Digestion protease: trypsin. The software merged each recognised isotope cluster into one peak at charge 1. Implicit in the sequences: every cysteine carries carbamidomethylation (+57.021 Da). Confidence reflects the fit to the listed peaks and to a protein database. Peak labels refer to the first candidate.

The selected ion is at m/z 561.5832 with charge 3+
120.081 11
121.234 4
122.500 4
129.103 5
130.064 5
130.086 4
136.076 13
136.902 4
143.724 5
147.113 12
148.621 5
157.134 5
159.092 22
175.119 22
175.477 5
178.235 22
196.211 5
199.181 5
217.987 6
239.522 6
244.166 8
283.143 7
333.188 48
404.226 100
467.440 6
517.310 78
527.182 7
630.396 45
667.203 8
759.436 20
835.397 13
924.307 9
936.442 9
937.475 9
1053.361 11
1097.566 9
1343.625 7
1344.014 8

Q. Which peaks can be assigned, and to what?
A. 175.119 y1; 333.188 y3; 404.226 y4; 517.310 y5; 630.396 y6; 667.203 b5; 759.436 y7; 924.307 b7

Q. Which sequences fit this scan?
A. DQM[+15.9949]M[+15.9949]EQEELIAGTR
Confidence: 99%